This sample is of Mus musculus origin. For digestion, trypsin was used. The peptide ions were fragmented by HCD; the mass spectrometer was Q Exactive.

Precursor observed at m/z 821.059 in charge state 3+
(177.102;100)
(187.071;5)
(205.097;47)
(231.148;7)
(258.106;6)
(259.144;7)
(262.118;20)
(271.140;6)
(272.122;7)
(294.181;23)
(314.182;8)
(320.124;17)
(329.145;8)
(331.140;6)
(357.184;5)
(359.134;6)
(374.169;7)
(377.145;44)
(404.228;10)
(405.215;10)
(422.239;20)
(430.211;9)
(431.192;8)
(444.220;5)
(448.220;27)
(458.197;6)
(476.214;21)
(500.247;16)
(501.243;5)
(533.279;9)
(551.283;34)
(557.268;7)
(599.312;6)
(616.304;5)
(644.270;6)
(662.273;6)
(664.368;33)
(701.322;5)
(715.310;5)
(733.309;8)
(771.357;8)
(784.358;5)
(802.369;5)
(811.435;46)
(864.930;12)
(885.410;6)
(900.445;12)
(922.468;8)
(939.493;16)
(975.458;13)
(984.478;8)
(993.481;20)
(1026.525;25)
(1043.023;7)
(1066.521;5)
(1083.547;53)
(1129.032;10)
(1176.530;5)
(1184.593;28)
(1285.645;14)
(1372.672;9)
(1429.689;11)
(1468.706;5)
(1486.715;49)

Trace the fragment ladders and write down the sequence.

The precursor sits at m/z 821.059 with charge 3+, so the neutral mass is 2460.155 Da.

The y ladder begins at 19.018 (water plus a proton) and is read from the C-terminus:
y2 294.181: +275.163 = perhaps F + K (order unknown)
y3 422.239: +128.058 = Q
y4 551.283: +129.044 = E
y5 664.368: +113.085 = L/I
y6 811.435: +147.067 = F
y7 939.493: +128.058 = Q
y8 1026.525: +87.032 = S
y9 1083.547: +57.022 = G
y10 1184.593: +101.046 = T
y11 1285.645: +101.052 = T
y12 1372.672: +87.027 = S
y13 1429.689: +57.017 = G
y14 1486.715: +57.026 = G
Step from the final y ion to the whole peptide (MH+): 974.45 = an unassigned stretch

We read the b series from the N-terminus, starting from a proton (1.007):
b2 205.097: +204.090 = perhaps F + G (order unknown)
b3 262.118: +57.021 = G
b4 377.145: +115.027 = D
b5 476.214: +99.069 = V
b7 662.273: +186.059 = perhaps A + D, or E + G (order unknown)
b8 733.309: +71.036 = A
b(n) 975.458: +242.149 = perhaps K + N (order unknown)
b(n) 1176.530: +201.072 = perhaps N + S (order unknown)

Partial sequence: {204.090}GDV{186.059}A{242.149}GGSTTGSQFLEQ{275.163}. Mass does not tell L from I, so L stands for either.

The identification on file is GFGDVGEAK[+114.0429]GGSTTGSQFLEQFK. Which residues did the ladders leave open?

GF accounts for the 204.090 gap (calc. 204.090).
GE accounts for the 186.059 gap (calc. 186.064).
K[+114.0429] accounts for the 242.149 gap (calc. 242.138).
FK accounts for the 275.163 gap (calc. 275.163).
The whole peptide comes to 2460.156 Da, against 2460.155 measured.

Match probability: 0.99
Peaks accounted for: a2 (177.10), GE internal (187.07), b2 (205.10), EQ internal (258.11), b3 (262.12), GDV internal (272.12), y2 (294.18), AK[+114.0429] internal (314.18), FGD internal (320.12), GDVG internal (329.15), b4-H2O (359.13), TGSQ internal (374.17), b4 (377.15), y3-H2O (404.23), y3-NH3 (405.22), y3 (422.24), K[+114.0429]GGS internal (444.22), a5 (448.22), b5 (476.21), GEAK[+114.0429] internal (500.25), y4 (551.28), b7-H2O (644.27), b7 (662.27), y5 (664.37), b8-H2O (715.31), b8 (733.31), y6 (811.44), y15(2+) (864.93), y16(2+) (900.45), y7-NH3 (922.47), y7 (939.49), b9 (975.46), y18-H2O(2+) (984.48), y18(2+) (993.48), y8 (1026.53), y19(2+) (1043.02), y9-NH3 (1066.52), y9 (1083.55), y21(2+) (1129.03), b12 (1176.53), y10 (1184.59), y11 (1285.65), y12 (1372.67), y13 (1429.69), y14-H2O (1468.71), y14 (1486.72)